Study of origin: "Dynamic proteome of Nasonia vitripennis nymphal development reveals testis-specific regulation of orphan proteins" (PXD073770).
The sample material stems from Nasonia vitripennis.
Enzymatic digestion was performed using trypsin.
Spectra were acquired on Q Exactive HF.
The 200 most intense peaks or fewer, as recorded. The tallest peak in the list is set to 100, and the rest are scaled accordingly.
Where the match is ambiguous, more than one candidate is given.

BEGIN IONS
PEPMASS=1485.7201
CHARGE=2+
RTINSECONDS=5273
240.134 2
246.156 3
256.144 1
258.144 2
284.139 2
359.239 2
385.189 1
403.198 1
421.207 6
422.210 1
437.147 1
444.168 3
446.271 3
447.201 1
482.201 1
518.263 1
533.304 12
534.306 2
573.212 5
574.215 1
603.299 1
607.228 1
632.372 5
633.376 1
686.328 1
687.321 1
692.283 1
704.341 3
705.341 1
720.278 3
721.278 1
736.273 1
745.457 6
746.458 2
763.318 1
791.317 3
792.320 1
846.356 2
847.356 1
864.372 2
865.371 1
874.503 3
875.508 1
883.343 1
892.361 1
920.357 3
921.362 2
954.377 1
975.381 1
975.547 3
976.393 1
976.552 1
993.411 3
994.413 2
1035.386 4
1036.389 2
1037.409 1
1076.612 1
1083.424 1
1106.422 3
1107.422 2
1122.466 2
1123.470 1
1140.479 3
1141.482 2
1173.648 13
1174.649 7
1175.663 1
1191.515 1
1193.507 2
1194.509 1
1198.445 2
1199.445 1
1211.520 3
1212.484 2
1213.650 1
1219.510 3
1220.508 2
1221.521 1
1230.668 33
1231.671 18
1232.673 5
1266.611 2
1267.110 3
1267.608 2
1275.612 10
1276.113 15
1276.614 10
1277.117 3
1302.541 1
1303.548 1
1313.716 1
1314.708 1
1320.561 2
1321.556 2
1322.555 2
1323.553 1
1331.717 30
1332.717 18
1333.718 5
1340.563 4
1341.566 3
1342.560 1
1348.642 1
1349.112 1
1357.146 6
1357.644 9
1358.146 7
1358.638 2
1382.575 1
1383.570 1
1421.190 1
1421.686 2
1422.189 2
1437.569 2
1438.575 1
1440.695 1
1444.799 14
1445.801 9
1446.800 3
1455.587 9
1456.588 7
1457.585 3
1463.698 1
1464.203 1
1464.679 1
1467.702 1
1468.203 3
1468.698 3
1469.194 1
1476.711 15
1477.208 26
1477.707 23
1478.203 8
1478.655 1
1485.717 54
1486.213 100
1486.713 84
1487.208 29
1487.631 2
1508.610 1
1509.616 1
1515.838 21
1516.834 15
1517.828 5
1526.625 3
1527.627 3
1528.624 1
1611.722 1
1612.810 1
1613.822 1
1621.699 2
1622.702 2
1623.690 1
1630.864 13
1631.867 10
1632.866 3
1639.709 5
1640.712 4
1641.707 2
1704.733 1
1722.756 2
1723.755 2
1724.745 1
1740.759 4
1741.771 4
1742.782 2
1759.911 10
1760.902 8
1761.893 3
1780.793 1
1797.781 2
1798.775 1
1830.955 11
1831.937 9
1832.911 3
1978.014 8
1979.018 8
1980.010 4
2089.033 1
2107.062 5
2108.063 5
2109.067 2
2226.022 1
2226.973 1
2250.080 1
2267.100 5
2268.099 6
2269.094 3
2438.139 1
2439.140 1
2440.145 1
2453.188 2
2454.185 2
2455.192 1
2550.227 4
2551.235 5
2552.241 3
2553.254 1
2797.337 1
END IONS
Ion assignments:
* 1486.213 = p^2 M+1
* 1486.713 = p^2 M+2
* 1485.717 = p^2
* 1230.668 = y12
* 1331.717 = y13
* 1487.208 = p^2 M+3
* 1477.208 = p-H2O^2 M+1
* 1477.707 = p-H2O^2 M+2
* 1515.838 = y15
* 1231.671 = y12 M+1
* 1332.717 = y13 M+1
* 1516.834 = y15 M+1
* 1276.113 = y23^2 M+1
* 1476.711 = p-H2O^2
* 1444.799 = y14
* 1173.648 = y11
* 1630.864 = y16
* 533.304 = y5
* 1830.955 = y18
* 1631.867 = y16 M+1
* 1759.911 = y17
* 1276.614 = y23^2 M+2
* 1275.612 = y23^2
* 1357.644 = y24^2 M+1
* 1455.587 = b11
* 1445.801 = y14 M+1
* 1478.203 = p-H2O^2 M+3
* 1978.014 = y19
* 1979.018 = y19 M+1
* 1760.902 = y17 M+1
* 1358.146 = y24^2 M+2
* 1174.649 = y11 M+1
* 1456.588 = b11 M+1
* 1357.146 = y24^2
* 745.457 = y7
* 421.207 = b3
* 2268.099 = y21 M+1
* 2107.062 = y20
* 2267.100 = y21
* 2551.235 = y23 M+1
* 2108.063 = y20 M+1
* 1639.709 = b13
* 1232.673 = y12 M+2
* 1517.828 = y15 M+2
* 573.212 = int. PWC[Carbamidomethyl]E
* 632.372 = y6
* 1333.718 = y13 M+2
* 1740.759 = b14
* 1640.712 = b13 M+1
* 1741.771 = b14 M+1
* 2550.227 = y23
* 1340.563 = b10
* 1980.010 = y19 M+2
* 720.278 = int. PWC[Carbamidomethyl]EF
* 444.168 = int. PWC[Carbamidomethyl]
* 446.271 = y4
* 1761.893 = y17 M+2
* 993.411 = b7
* 1632.866 = y16 M+2
* 2552.241 = y23 M+2
* 1526.625 = b12
* 791.317 = int. PWC[Carbamidomethyl]EFA
* 1211.520 = b9
* 1140.479 = b8
* 874.503 = y8
* 1341.566 = b10 M+1
* 2269.094 = y21 M+2
* 1277.117 = y23^2 M+3
* 246.156 = y2
* 975.547 = y9
* 1527.627 = b12 M+1
* 704.341 = b5
* 1267.110 = y23-H2O^2 M+1
* 1446.800 = y14 M+2
* 1457.585 = b11 M+2
* 1322.555 = b10-H2O
* 864.372 = b6
* 240.134 = b2-H2O
* 1358.638 = y24^2 M+3
* 284.139 = int. PW
* 534.306 = y5 M+1
* 1421.686 = y25^2 M+1
* 1437.569 = b11-H2O
* 2109.067 = y20 M+2
* 746.458 = y7 M+1
* 1122.466 = b8-H2O
* 1722.756 = b14-H2O
* 1742.782 = b14 M+2
* 1266.611 = y23-H2O^2
* 1621.699 = b13-H2O
* 1193.507 = b9-H2O
* 1267.608 = y23-H2O^2 M+2
* 1723.755 = b14-H2O M+1
* 846.356 = b6-H2O
* 359.239 = y3
* 1641.707 = b13 M+2
* 1422.189 = y25^2 M+2
* 1622.702 = b13-H2O M+1
* 1141.482 = b8 M+1
* 258.144 = b2
* 1797.781 = b15
* 994.413 = b7 M+1
* 1798.775 = b15 M+1
* 792.320 = int. PWC[Carbamidomethyl]EFA M+1
* 1438.575 = b11-H2O M+1
* 1421.190 = y25^2
* 2439.140 = b21 M+1
* 686.328 = b5-H2O
* 1123.470 = b8-H2O M+1
* 403.198 = b3-H2O
* 1508.610 = b12-H2O
* 1323.553 = b10-H2O M+1
* 1313.716 = y13-H2O
* 865.371 = b6 M+1
* 875.508 = y8 M+1
* 633.376 = y6 M+1
* 256.144 = int. PW-CO
* 1194.509 = b9-H2O M+1
* 721.278 = int. PWC[Carbamidomethyl]EF M+1
* 1348.642 = y24-NH3^2
* 574.215 = int. PWC[Carbamidomethyl]E M+1
* 2553.254 = y23 M+3
* 2438.139 = b21
* 2440.145 = b21 M+2
* 422.210 = b3 M+1
* 1342.560 = b10 M+2
* 976.552 = y9 M+1
* 1314.708 = y13-H2O M+1
* 705.341 = b5 M+1
* 518.263 = b4
* 437.147 = int. C[Carbamidomethyl]EF
* 1509.616 = b12-H2O M+1
* 447.201 = int. YPW
* 1611.722 = a13
* 847.356 = b6-H2O M+1
* 1528.624 = b12 M+2
* 2089.033 = y20-H2O
* 1724.745 = b14-H2O M+2
* 1213.650 = y12-NH3
First choice: EKYPWC[Carbamidomethyl]EFAEDALTGPTTELVSSLAR (prob. 99%)
Monoisotopic mass: 2969.4117 Da
Mass error: +4.7 ppm
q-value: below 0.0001
Protein: Beta-ureidopropionase (100114526, A0A7M7G229)
Neutral mass: 2969.426 Da